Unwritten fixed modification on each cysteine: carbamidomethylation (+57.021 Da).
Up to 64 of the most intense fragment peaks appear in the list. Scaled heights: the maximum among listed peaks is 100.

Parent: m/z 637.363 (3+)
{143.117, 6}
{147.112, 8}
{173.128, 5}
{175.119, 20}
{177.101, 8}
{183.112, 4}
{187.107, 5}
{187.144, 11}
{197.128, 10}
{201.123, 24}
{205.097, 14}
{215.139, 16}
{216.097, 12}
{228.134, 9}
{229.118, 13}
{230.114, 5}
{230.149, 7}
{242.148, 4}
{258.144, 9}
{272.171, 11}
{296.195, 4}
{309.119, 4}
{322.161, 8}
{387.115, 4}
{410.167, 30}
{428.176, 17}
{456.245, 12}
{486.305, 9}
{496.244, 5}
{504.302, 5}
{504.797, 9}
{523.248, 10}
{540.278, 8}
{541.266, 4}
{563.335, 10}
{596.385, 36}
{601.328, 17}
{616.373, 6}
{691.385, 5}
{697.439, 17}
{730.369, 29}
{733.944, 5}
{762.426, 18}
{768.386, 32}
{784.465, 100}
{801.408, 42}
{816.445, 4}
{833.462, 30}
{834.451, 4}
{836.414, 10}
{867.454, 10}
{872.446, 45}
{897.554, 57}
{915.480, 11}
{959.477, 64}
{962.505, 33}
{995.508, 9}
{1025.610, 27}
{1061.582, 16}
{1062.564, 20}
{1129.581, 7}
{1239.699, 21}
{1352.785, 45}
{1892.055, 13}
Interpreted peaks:
y7: 784.465
y8: 897.554
y12: 1352.785
y5: 596.385
b7-H2O: 768.386
y9: 1025.610
y11: 1239.699
b4-NH3: 428.176
y6: 697.439
int(IDVQ): 456.245
b8-H2O: 867.454
b9-H2O: 995.508
y9-NH3(2+): 504.797
b5-H2O: 540.278
y1: 147.112
b2: 230.114
y9-H2O(2+): 504.302
b5-NH3: 541.266
Peptide matches:
* QTNTIIDVQISTPRPVK, 99%
PTMs: none
Molecular formula: C83H144N24O27
Backbone bonds with an ion: 9 of 16
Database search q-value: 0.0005
Taxon: Homo sapiens
Observed mass: 1909.067 Da

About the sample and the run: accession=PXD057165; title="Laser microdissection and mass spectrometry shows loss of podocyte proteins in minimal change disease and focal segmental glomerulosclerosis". Sampled organism(s): Homo sapiens. Sample conditions: material: kidney glomeruli (laser-microdissected, FFPE biopsy); clinical group: control (time zero kidney transplant). The proteins were cleaved with trypsin. Spectrometer: Q Exactive.